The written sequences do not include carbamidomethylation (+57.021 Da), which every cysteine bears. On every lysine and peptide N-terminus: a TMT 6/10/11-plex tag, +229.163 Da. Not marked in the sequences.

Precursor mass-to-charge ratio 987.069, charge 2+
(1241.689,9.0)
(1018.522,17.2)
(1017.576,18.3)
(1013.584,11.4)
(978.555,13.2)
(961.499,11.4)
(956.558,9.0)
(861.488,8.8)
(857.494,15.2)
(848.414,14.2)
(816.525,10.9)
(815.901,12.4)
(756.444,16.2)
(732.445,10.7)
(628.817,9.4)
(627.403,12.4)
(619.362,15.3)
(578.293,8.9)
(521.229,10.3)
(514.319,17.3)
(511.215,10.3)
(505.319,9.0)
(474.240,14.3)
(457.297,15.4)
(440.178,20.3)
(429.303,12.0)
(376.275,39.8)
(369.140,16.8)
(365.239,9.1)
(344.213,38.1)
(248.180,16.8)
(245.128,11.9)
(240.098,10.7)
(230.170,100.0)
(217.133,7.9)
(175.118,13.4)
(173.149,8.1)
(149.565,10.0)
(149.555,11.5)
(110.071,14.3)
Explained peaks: [(376.275, "y1"), (505.319, "y2"), (619.362, "y3"), (732.445, "y4"), (861.488, "y5"), (1017.576, "y7"), (344.213, "b1"), (457.297, "b2"), (514.319, "b3"), (627.403, "b4"), (756.444, "b5"), (857.494, "b6"), (956.558, "b7"), (1013.584, "b8"), (1241.689, "b10"), (429.303, "a2"), (978.555, "prec-NH3++"), (230.170, "intact tag")]
Interpretation: NIGLETVGVEINEK, 0.99
Modifications: only the fixed ones
Chemical formula: C81[13C]8H151N19[15N]2O28
Cleavages seen: 13 of 13
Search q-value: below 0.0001
Residues whose order the peaks leave open: none

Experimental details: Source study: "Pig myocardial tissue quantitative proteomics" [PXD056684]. Source organism: Sus scrofa domesticus. The protease here was trypsin. Acquisition: HCD on Orbitrap Fusion.